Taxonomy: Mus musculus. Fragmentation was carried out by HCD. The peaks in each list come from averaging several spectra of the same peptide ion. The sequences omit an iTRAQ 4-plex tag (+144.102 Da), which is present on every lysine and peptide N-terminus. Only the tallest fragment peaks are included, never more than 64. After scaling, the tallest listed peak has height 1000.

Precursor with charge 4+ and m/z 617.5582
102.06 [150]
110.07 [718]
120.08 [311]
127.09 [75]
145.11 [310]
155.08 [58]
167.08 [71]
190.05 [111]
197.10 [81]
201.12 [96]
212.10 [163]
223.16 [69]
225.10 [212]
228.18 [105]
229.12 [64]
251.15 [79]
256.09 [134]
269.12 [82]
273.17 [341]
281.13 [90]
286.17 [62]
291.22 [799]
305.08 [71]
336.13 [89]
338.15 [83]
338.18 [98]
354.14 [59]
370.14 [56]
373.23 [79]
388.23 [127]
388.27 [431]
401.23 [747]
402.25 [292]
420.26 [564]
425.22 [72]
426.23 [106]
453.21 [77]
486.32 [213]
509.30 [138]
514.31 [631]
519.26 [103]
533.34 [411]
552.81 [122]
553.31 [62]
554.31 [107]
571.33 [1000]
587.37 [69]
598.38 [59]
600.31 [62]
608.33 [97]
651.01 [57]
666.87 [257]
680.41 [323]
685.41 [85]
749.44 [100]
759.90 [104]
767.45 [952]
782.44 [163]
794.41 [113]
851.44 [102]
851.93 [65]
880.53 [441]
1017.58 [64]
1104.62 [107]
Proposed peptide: QQLGPNS[Phospho]GEVESHLSFLEK - 0.99
Monoisotopic mass: 2466.2036 Da
Bond coverage: 14 of 18
Protein: Apolipoprotein A-IV (Apoa4, P06728)
Protein positions: 327-345
Residues whose order the peaks leave open: P5-S7, G8-E9, V10-E11
Fragment assignments:
102.06 [150] "imm E"
110.07 [718] "imm H"
120.08 [311] "imm F"
127.09 [75] "internal-GP-CO"
145.11 [310] "cleaved tag"
155.08 [58] "internal-GP"
167.08 [71] "?"
190.05 [111] "?"
197.10 [81] "internal-SH-CO"
201.12 [96] "internal-LS"
212.10 [163] "internal-PN"
223.16 [69] "internal-HL-CO"
225.10 [212] "internal-SH"
228.18 [105] "?"
229.12 [64] "internal-EV"
251.15 [79] "internal-HL"
256.09 [134] "?"
269.12 [82] "internal-GPN"
273.17 [341] "b(1)"
281.13 [90] "?"
286.17 [62] "?"
291.22 [799] "y(1)"
305.08 [71] "?"
336.13 [89] "internal-ESH-H2O"
338.15 [83] "?"
338.18 [98] "internal-SHL"
354.14 [59] "internal-ESH"
370.14 [56] "?"
373.23 [79] "a(2)"
388.23 [127] "?"
388.27 [431] "?"
401.23 [747] "b(2)"
402.25 [292] "y(2)-H2O"
420.26 [564] "y(2)"
425.22 [72] "internal-SHLS"
426.23 [106] "?"
453.21 [77] "internal-VESH"
486.32 [213] "a(3)"
509.30 [138] "y(7) 2+"
514.31 [631] "b(3)"
519.26 [103] "?"
533.34 [411] "y(3)"
552.81 [122] "y(8) 2+"
553.31 [62] "y(8) 2+ M+1"
554.31 [107] "?"
571.33 [1000] "b(4)"
587.37 [69] "?"
598.38 [59] "?"
600.31 [62] "?"
608.33 [97] "y(9)-H2O 2+"
651.01 [57] "?"
666.87 [257] "y(10) 2+"
680.41 [323] "y(4)"
685.41 [85] "?"
749.44 [100] "y(5)-H2O"
759.90 [104] "y(12) 2+"
767.45 [952] "y(5)"
782.44 [163] "?"
794.41 [113] "y(13)-H3PO4 2+"
851.44 [102] "?"
851.93 [65] "?"
880.53 [441] "y(6)"
1017.58 [64] "y(7)"
1104.62 [107] "y(8)"